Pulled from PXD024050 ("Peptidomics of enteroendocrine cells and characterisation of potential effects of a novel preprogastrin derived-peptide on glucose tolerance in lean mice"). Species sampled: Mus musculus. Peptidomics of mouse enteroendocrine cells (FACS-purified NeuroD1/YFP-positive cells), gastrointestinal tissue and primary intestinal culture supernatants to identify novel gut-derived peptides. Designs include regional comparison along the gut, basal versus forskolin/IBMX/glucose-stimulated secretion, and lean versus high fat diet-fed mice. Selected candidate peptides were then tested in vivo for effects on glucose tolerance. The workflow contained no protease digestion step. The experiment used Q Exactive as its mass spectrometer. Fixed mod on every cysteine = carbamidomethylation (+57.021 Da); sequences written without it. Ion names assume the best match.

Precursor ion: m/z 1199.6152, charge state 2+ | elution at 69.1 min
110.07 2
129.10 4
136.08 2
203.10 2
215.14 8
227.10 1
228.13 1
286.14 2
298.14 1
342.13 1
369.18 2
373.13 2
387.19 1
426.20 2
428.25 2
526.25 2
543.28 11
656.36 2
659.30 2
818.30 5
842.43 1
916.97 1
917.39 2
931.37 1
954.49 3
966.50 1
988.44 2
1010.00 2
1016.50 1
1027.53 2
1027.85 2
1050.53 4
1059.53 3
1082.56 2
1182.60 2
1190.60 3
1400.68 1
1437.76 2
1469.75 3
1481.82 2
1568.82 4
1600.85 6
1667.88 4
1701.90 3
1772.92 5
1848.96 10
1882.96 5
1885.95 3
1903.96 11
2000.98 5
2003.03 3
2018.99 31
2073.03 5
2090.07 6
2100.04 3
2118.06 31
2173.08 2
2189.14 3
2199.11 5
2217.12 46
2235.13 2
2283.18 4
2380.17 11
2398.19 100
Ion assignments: 110.07 = imm(H) | 136.08 = imm(Y) | 286.14 = b3 | 369.18 = b4-18 | 387.19 = b4 | 842.43 = b15-18^2 | 917.39 = b8 | 988.44 = b9 | 1010.00 = b18^2 | 1050.53 = b19-18^2 | 1059.53 = b19^2 | 1190.60 = prec-18^2 | 1481.82 = y13 | 1600.85 = b14 | 1701.90 = b15 | 1772.92 = b16 | 1848.96 = y16 | 1885.95 = b17-18 | 1903.96 = b17 | 2000.98 = b18-18 | 2018.99 = b18 | 2090.07 = a19 | 2100.04 = b19-18 | 2118.06 = b19 | 2189.14 = a20 | 2199.11 = b20-18 | 2217.12 = b20 | 2283.18 = y20 | 2398.19 = prec
Best hit: DAVTYTEHAKRKTVTAMDVVY
Certainty: probable
Mods: none; Calculated monoisotopic mass: 2397.1998 Da; Error: +6.7 ppm; Explained intensity: 74%; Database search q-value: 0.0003; Stretches of unproven order: A2-V3, T6-H8, K10-V14